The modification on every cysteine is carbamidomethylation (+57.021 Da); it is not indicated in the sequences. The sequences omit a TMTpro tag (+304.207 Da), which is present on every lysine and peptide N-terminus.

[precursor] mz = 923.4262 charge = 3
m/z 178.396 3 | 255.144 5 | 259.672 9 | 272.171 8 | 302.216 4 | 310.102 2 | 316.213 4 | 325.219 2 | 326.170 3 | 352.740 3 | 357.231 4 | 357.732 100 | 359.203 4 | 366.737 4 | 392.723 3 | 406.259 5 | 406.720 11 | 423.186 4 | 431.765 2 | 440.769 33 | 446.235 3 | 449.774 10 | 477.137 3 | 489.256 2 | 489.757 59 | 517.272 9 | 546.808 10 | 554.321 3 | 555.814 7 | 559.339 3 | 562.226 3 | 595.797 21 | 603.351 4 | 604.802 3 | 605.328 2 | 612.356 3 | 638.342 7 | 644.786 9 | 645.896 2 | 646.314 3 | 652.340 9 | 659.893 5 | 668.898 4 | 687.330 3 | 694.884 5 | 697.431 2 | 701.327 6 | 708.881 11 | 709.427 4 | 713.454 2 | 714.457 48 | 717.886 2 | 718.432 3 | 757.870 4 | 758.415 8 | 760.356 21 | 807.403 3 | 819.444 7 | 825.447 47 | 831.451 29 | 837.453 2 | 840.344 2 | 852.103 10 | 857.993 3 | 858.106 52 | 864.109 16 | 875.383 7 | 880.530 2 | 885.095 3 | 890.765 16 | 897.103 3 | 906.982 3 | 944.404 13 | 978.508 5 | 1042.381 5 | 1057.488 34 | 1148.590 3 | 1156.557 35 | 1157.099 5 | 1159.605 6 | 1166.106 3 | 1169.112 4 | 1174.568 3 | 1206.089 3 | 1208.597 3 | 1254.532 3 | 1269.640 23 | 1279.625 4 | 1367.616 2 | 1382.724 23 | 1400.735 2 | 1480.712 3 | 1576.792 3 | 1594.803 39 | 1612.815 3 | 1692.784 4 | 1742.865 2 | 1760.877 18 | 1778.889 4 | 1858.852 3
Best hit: GRLT[+79.9663]PS[+79.9663]PDIIVLS[+79.9663]DNEASSPR
P(correct): 0.99
Molecular formula: C102[13C]7H186N29[15N]2O46P3
Explained intensity: 59%
Cleavages seen: 16 of 20
Protein's organism: Homo sapiens
Neutral mass: 2767.257 Da
Stretches of unproven order: G1-R2, P5-S6, P7-D8, P20-R21
Marked peaks:
* 272.171 = y2+ +PR
* 359.203 = y3+ +S
* 446.235 = y4+ +S
* 517.272 = y5+ +A
* 646.314 = y6+ +E
* 760.356 = y7+ +N
* 875.383 = y8+ +D
* 1042.381 = y9+ +S[+79.9663]
* 1254.532 = y11+ +VL
* 1367.616 = y12+ +I
* 1480.712 = y13+ +I
* 1692.784 = y15+ +PD
* 259.672 = b2++ +GR
* 316.213 = b3++ +L
* 406.720 = b4++ +T[+79.9663]
* 644.786 = b8++
* 701.327 = b9++ +I
* 757.870 = b10++ +I
* 807.403 = b11++ +V
* 255.144 = y2-NH3+
* 944.404 = y9-H3PO4+
* 1057.488 = y10-H3PO4+
* 1156.557 = y11-H3PO4+
* 1269.640 = y12-H3PO4+
* 1382.724 = y13-H3PO4+
* 1594.803 = y15-H3PO4+
* 1858.852 = y17-H3PO4+
* 714.457 = b4-H3PO4+
* 357.732 = b4-H3PO4++
* 406.259 = b5-H3PO4++
* 978.508 = b6-H3PO4+
* 489.757 = b6-H3PO4++
* 595.797 = b8-H3PO4++
* 652.340 = b9-H3PO4++
* 708.881 = b10-H3PO4++
* 758.415 = b11-H3PO4++
* 890.765 = precursor-H3PO4+++
* 326.170 = internal PDI
* 477.137 = internal PS[+79.9663]PD

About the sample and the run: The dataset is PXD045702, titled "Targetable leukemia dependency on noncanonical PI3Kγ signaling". Taxonomy: Homo sapiens. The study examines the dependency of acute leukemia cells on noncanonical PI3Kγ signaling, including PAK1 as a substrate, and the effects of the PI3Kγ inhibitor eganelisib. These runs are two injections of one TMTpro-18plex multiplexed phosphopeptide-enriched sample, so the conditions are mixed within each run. The sample: extract: phosphopeptide enrichment (Fe-NTA). Proteolytic enzyme: trypsin. The instrument in this experiment was Orbitrap Fusion Lumos; ions were fragmented by HCD.